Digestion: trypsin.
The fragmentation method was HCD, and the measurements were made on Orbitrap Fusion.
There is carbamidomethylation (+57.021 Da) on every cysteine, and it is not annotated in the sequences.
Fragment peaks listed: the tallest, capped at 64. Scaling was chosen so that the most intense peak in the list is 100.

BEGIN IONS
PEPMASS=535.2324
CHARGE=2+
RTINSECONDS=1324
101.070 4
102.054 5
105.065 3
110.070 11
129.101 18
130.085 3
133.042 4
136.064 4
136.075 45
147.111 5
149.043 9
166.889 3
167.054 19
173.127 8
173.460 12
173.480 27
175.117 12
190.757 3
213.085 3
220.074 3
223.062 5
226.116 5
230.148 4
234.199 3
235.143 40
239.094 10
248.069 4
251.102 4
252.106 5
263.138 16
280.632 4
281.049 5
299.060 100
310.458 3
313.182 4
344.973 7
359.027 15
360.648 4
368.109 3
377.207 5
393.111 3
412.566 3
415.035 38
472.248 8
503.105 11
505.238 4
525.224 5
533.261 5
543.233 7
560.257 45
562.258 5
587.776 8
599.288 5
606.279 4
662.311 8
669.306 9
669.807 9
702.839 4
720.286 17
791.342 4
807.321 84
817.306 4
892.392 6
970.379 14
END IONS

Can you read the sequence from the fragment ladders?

The 2+ precursor ion, m/z 535.2324, has neutral mass 1068.450 Da.

From a start of water plus a proton (19.018), the y ions read from the C-terminal end:
y1 175.117: +156.099 = R
y? 560.257: +385.140 = a gap, left open
y? 720.286: +160.029 = C(+57.02)
y? 807.321: +87.035 = S
y? 970.379: +163.058 = Y
Remainder from the last y ion to MH+: 99.08 = V

Reading, N- to C-terminus: VYSC{385.140}R (unresolved stretches are given as masses).

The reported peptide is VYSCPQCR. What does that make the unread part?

385.140 Da is PQC[+57.0215], whose residues add up to 385.142.
Whole peptide: calculated 1068.448 Da, measured 1068.450.

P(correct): 99%
Peak identities: Imm-Q (101.070), Imm-C(cam) (133.042), Imm-Y (136.075), y(1) (175.117), a(2) (235.143), b(2) (263.138), y(4)++ (280.632), y(5)++ (360.648), y(4)-NH3 (543.233), y(4) (560.257), y(5) (720.286), y(6) (807.321), y(7) (970.379)
Likely co-fragmented peptide: HNLCGETEEEQTR/3 at m/z 534.90, with b(2) (252.106), b(4) (525.224), y(4) (533.261), y(5) (662.311), y(7) (892.392)